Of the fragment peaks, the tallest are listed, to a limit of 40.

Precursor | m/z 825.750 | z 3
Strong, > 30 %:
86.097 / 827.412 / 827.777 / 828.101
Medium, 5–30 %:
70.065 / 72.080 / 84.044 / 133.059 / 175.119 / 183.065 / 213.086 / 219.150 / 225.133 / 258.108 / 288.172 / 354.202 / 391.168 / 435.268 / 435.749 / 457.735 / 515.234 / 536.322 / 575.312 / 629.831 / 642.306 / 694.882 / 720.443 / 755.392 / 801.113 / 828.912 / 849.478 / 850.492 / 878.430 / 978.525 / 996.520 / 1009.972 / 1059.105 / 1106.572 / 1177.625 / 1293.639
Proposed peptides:
- QDIGEVLIDSIDAQEEALTFIR (90%)
Calculated monoisotopic mass: 2474.2540 Da
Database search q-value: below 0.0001
Protein: Ribonuclease E (rne, Q88LM4)
Observed mass: 2474.228 Da
Peak annotations:
ion	m/z
y_1	175.12
y_3	435.27
y_4	536.32
y_6	720.44
y_7	849.48
y_8	978.53
y_9	1106.57
y_10	1177.63
b_6	642.31
b_7	755.39
imm. V	72.08
imm. E-18	84.04
imm. L/I	86.10

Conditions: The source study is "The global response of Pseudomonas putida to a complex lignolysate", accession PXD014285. Taxonomy: Pseudomonas putida KT2440. Pseudomonas putida KT2440 was grown on a lignin-derived liquor from sorghum biomass (BCD liquor) and on a model aromatic compound to compare global protein responses. Proteomics of cell pellets was compared across culture conditions and growth times. Sample details: strain: KT2440; material: cell pellet; time: 10 hours. The protein sample was treated with trypsin for digestion. Data acquired on 6550 iFunnel Q-TOF LC/MS.